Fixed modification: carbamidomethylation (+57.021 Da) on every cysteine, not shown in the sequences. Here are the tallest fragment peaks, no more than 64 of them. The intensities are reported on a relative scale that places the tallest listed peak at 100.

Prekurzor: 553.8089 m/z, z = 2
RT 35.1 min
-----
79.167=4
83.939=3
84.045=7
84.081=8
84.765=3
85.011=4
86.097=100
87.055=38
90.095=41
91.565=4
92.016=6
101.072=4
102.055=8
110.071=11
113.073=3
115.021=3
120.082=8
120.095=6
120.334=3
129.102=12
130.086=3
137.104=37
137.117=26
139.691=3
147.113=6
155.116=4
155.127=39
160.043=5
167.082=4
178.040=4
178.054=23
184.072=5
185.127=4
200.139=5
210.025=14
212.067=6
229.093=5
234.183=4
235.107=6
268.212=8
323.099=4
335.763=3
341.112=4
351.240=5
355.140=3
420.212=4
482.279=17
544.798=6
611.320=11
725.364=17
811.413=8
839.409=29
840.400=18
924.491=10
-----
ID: R[+10.0083]LAMENNIK[+8.0142] (prob. 99%)
Mods: a heavy SILAC label on R1 and a heavy SILAC label on K9; Molecular formula: C33[13C]12H81N9[15N]6O14S; Precursor error: -0.0 ppm; Backbone bonds with an ion: 6 of 8; Protein: Lipoamide acyltransferase component of branched-chain alpha-keto acid dehydrogenase complex, mitochondrial (DBT, P11182); Location: 179-187; Observed mass: 1105.603 Da
Annotation: 155.127 -> y1; 268.212 -> y2; 351.240 -> b3; 482.279 -> b4; 611.320 -> b5; 725.364 -> b6; 839.409 -> b7; 420.212 -> b7++; 137.117 -> y1-H2O; 811.413 -> a7; 84.045 -> Imm-E-H2O; 86.097 -> Imm-L/I; 87.055 -> Imm-N; 102.055 -> Imm-E

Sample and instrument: Taxon: Homo sapiens. SILAC labelling (light naive, heavy SBP-eIF4A1); streptavidin pulldown from lysates; pulldowns pooled; LC-MS/MS on Q Exactive. The sample: strain: HEK293; material: cells; extract: streptavidin pulldown; silac mix: light naive cells vs heavy SBP-tagged eIF4A1-expressing cells. enzyme=trypsin. The measurements were made on Q Exactive.